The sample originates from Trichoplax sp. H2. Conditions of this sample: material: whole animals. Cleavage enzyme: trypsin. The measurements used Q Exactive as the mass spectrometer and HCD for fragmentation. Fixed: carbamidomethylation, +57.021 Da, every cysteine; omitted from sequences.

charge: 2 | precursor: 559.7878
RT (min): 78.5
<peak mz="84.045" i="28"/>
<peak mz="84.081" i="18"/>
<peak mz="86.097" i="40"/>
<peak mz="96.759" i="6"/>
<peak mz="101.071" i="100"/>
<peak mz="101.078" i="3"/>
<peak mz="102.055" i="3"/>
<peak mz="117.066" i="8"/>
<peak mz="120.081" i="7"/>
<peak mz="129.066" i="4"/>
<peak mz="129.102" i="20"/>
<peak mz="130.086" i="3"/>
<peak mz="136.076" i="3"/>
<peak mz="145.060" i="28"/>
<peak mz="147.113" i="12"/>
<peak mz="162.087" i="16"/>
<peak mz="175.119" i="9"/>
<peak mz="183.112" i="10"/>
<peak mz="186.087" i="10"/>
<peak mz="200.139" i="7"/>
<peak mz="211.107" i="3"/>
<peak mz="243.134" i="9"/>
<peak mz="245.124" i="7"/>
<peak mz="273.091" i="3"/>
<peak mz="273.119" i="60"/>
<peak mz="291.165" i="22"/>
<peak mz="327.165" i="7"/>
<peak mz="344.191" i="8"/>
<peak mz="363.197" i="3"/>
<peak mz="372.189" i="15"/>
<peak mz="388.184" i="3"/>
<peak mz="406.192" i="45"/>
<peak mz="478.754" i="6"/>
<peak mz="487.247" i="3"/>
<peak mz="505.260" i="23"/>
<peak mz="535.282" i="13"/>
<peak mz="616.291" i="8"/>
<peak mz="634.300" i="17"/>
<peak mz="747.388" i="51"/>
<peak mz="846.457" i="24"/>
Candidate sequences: {"SGQVLEVN(deam)GSK": "very high, 99%"}
Modifications: deamidation on N8
Precursor error: -0.4 ppm
Protein match: Vacuolar proton pump subunit B (TRIADDRAFT_32492, B3SAY3)
Residues: 62-72
Observed mass: 1117.561 Da
Residues the ladder does not order: S1-G2, G9-S10
Fragment matches:
y1 147.113
y3 291.165
y4 406.192
y5 505.260
y6 634.300
y7 747.388
y8 846.457
b2 145.060
b3 273.119
b4 372.189
y1-H2O 129.102
y1-NH3 130.086
y4-H2O 388.184
y5-H2O 487.247
y6-H2O 616.291
y9-H2O++ 478.754
a2 117.066
a3 245.124
a4 344.191
int(GQ) 186.087
int(LE) 243.134
Imm-E-H2O 84.045
Imm-K-NH3 84.081
Imm-L/I 86.097
Imm-Q 101.071
Imm-E 102.055